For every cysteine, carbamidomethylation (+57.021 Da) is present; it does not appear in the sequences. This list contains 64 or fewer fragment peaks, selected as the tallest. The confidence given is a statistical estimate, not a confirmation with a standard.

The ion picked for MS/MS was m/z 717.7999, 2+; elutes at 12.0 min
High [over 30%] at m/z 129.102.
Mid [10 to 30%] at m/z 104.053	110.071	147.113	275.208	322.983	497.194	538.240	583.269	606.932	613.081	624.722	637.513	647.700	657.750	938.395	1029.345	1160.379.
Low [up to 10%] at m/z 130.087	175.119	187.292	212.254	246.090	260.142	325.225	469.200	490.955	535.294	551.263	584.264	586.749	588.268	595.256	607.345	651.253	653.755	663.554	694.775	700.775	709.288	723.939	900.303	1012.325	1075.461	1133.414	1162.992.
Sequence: GGMNHCQDEMKK [very high]
Modifications: only the fixed ones | Calculated monoisotopic mass: 1433.5850 Da | Explained intensity: 56% | Cleavages seen: 7 of 11 | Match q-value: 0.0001 | Measured neutral mass: 1433.585 Da
Identified fragments: 147.113 -> y1 | 275.208 -> y2 | 535.294 -> y4 | 938.395 -> y7 | 1075.461 -> y8 | 538.240 -> y8(2+) | 595.256 -> y9(2+) | 246.090 -> b3 | 497.194 -> b5 | 900.303 -> b8 | 1029.345 -> b9 | 1160.379 -> b10 | 129.102 -> y1-H2O | 130.087 -> y1-NH3 | 586.749 -> y9-NH3(2+) | 1012.325 -> b9-NH3 | 709.288 -> p-NH3(2+) | 104.053 -> imm M | 110.071 -> imm H

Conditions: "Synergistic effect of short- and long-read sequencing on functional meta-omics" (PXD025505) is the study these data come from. Protease for the digest: trypsin. The instrument in this experiment was Q Exactive HF.